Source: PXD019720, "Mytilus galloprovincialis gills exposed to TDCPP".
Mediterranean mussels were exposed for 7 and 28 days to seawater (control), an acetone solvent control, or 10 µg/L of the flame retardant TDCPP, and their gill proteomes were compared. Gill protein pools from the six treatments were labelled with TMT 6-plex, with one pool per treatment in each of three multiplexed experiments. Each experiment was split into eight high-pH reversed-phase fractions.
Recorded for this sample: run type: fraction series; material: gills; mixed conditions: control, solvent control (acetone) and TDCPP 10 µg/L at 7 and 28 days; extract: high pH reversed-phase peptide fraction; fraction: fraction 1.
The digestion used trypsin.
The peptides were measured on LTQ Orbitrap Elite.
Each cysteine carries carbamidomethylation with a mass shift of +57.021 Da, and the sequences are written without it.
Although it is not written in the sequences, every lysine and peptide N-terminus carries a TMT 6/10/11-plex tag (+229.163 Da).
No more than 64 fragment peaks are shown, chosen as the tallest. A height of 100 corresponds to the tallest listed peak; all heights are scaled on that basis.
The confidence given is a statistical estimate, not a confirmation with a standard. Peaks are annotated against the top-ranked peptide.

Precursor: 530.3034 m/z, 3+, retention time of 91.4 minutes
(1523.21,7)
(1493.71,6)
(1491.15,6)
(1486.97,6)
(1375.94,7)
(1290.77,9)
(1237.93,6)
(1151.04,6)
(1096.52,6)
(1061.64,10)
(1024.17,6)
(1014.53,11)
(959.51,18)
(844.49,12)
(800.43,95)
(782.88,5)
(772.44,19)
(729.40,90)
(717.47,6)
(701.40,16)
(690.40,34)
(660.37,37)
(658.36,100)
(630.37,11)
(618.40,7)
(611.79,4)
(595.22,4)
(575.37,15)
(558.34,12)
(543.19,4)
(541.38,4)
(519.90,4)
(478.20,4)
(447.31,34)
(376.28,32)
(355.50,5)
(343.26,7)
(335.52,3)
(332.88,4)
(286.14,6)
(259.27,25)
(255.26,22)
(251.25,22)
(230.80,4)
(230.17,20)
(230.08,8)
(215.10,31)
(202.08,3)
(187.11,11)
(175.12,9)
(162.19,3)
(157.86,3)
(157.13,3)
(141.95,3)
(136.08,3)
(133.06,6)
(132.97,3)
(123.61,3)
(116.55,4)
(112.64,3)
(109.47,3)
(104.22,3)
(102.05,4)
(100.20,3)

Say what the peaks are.
y1 +K 376.28
y2 +A 447.31
y3 +Q 575.37
y4 +D 690.40
b1 +I 343.26
b4 +EGE 658.36
b5 +A 729.40
b6 +A 800.43
b8 +VD 1014.53
y3-NH3 558.34
y5-NH3 772.44
a4 630.37
a5 701.40
int(VD-CO) 187.11
int(VD) 215.10
int(AVD) 286.14
immonium E 102.05
whole tag 230.17

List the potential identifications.
IEGEAAVDQAK (confidence 0.99)